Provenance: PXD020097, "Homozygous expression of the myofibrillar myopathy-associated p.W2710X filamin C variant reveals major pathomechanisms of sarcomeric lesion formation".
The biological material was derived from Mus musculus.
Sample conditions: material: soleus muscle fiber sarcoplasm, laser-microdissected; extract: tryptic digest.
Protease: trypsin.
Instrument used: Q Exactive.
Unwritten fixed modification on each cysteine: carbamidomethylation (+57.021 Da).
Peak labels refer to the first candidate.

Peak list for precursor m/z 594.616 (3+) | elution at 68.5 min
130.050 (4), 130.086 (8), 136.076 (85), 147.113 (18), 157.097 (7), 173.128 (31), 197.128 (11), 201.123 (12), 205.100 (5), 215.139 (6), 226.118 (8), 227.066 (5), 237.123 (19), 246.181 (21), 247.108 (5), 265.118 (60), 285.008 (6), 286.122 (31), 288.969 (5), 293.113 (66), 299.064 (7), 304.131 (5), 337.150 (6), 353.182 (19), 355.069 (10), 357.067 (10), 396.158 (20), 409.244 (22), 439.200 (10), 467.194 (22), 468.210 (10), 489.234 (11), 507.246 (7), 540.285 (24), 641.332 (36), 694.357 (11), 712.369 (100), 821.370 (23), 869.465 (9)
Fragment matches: 130.09 is y1-NH3; 136.08 is Imm-Y; 147.11 is y1; 157.10 is int GV; 197.13 is int IT-H2O; 215.14 is int IT; 246.18 is y2; 265.12 is a2; 286.12 is int ATM-H2O; 293.11 is b2; 304.13 is int ATM; 396.16 is int TMY; 409.24 is y3; 467.19 is int ATMY; 489.23 is b4-H2O; 507.25 is b4; 540.29 is y4; 641.33 is y5; 694.36 is y6-H2O; 712.37 is y6
Candidates:
- YEITYEDGVATMYVK (prob. 0.99)
Modifications: none | Calculated monoisotopic mass: 1780.8230 Da | Bond coverage: 8 of 14 | Source protein: Titin (Ttn, A2ASS6) | Species: Mus musculus | Measured neutral mass: 1780.826 Da